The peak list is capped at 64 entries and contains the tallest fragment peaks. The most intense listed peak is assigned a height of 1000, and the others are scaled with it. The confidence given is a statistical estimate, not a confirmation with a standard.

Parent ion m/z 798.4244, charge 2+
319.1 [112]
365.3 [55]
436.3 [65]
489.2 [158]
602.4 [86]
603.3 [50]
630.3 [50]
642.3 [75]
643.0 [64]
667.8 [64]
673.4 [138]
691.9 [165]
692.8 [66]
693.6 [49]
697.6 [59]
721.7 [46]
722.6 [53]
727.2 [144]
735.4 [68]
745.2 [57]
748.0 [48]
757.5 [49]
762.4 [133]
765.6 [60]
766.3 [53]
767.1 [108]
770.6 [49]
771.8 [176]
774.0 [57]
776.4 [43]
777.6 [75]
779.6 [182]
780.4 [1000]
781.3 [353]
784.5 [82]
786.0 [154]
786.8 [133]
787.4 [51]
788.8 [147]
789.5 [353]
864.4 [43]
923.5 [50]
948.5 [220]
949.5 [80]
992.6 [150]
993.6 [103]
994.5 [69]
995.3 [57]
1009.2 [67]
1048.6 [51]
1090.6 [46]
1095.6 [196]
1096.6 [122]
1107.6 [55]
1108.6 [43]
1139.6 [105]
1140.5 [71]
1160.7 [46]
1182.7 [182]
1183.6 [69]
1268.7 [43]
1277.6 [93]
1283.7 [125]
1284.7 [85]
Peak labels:
* 319.1 = y3
* 489.2 = y5
* 602.4 = y6
* 673.4 = y7
* 948.5 = y9
* 1095.6 = y10
* 1182.7 = y11
* 1283.7 = y12
* 642.3 = y12++
* 923.5 = b8
* 994.5 = b9
* 1107.6 = b10
* 1277.6 = b12
* 784.5 = y8-NH3
* 630.3 = b6-H2O
* 1090.6 = b10-NH3
* 789.5 = precursor-H2O++
* 949.5 = y9 isotope
* 1096.6 = y10 isotope
* 1108.6 = b10 isotope
* 1183.6 = y11 isotope
* 1284.7 = y12 isotope
Rank 1: PSQTSFFQALGIATK
How sure: high
Lower-ranked matches: none close
Modified residues: none
Elemental formula: C73H114N18O22
Precursor error: -0.8 ppm
Intensity explained: 35%
Bonds covered: 8 of 14
Species: Chlamydomonas reinhardtii
Neutral mass: 1594.834 Da

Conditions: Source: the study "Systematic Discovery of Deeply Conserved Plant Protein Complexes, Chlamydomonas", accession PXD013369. Taxon: Chlamydomonas reinhardtii. Sample details: run type: fraction series; strain: UTEX 2337 (cell wall-less); material: whole cells; extract: nuclear extract (CelLytic PN kit); method: size exclusion fractionation (BioSep-SEC-s4000), Orbitrap Fusion; fraction: 14. Protein cleavage by trypsin. Fragment tolerance: 0.5 m/z.